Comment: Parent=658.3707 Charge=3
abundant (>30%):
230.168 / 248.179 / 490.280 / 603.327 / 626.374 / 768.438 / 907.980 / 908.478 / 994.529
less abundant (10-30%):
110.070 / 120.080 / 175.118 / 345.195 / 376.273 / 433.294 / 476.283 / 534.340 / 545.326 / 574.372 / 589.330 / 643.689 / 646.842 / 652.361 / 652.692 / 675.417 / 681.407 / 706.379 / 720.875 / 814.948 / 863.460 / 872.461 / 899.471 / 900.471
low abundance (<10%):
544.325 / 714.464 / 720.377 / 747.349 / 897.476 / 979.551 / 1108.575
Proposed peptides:
1. (tmt)-DYK(tmt)NPESFTGK(tmt), probability 99%
Molecular formula: C81[13C]12H144N17[15N]3O26
Share of listed intensity explained: 52%
Bond coverage: 9 of 10
Organism: Felis catus
Order not shown by the fragments: Y2-K3
Ions assigned:
376.273 y1
433.294 y2
534.340 y3
681.407 y4
768.438 y5
897.476 y6
994.529 y7
1108.575 y8
814.948 y10²⁺
345.195 b1
979.551 b4
490.280 b4²⁺
603.327 b6²⁺
646.842 b7²⁺
720.377 b8²⁺
652.361 precursor-H2O³⁺
652.692 precursor-NH3³⁺
120.080 imm. F
230.168 tag ion
720.875 b8²⁺ M+1

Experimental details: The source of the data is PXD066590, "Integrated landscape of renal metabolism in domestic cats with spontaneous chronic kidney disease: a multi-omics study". Organism: Felis catus. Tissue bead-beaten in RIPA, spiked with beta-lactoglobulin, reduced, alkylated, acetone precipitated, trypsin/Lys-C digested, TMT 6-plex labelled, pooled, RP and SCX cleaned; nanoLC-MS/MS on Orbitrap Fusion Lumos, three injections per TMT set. Conditions of this sample: material: kidney cortex. The peptides result from digestion with trypsin. Spectra from Orbitrap Fusion Lumos.